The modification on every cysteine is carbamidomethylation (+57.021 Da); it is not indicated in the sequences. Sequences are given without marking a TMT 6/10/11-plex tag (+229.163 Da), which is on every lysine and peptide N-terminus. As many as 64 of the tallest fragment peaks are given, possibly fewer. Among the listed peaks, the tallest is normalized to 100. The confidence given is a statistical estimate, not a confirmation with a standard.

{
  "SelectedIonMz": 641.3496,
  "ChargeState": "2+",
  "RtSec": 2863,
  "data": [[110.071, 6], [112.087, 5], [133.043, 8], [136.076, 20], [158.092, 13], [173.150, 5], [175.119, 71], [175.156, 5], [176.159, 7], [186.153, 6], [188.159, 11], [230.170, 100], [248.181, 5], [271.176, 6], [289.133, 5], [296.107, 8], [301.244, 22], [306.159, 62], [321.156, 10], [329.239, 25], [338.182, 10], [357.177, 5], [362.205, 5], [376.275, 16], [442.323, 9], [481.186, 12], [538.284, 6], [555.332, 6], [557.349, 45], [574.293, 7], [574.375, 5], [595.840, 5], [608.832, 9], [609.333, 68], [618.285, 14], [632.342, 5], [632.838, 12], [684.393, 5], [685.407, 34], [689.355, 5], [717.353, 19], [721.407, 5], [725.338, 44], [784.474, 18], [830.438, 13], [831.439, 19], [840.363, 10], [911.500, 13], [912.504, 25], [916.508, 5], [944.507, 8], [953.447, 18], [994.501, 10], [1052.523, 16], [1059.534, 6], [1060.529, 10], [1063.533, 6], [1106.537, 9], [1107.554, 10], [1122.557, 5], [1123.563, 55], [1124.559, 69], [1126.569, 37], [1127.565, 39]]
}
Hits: {"VLDQVCYR": "fairly confident, 90%"}
Modifications: only the fixed ones
Monoisotopic mass: 1280.6750 Da
Precursor error: +7.5 ppm
Explained intensity: 44%
Peptide ends: one end was not made by the enzyme
Peaks accounted for: immonium R-NH3 112.087 | immonium C(cam) 133.043 | immonium Y 136.076 | y1-NH3+ 158.092 | y1+ 175.119 | whole tag 230.170 | a1+ 301.244 | y2-NH3+ 321.156 | b1+ 329.239 | y2+ 338.182 | internal-LDQ 357.177 | b2+ 442.323 | y3-NH3+ 481.186 | b3+ 557.349 | precursor-H2O++ 632.342 | precursor-NH3++ 632.838 | b4+ 685.407 | y5+ 725.338 | b5+ 784.474 | y6+ 840.363 | a6+ 916.508 | b6+ 944.507 | y7+ 953.447

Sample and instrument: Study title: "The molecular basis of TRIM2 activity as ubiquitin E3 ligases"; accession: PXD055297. The study's record names Homo sapiens and Mus musculus. The study identifies ubiquitination substrates of the E3 ligase TRIM2 with ubiquitin-specific proximity labelling and TMT proteomics in transfected HEK293-T cells, maps TMEM106B ubiquitination sites and interactors, and profiles the full proteome of wild type versus TRIM2/TRIM3 double knockout mouse stem cell-derived neurons. Experimental condition: method: TMT isobaric labelling, high pH reversed-phase fractionation, nanoLC-MS/MS DDA; fraction: fraction 11. The sample was digested using trypsin. The fragmentation method was HCD.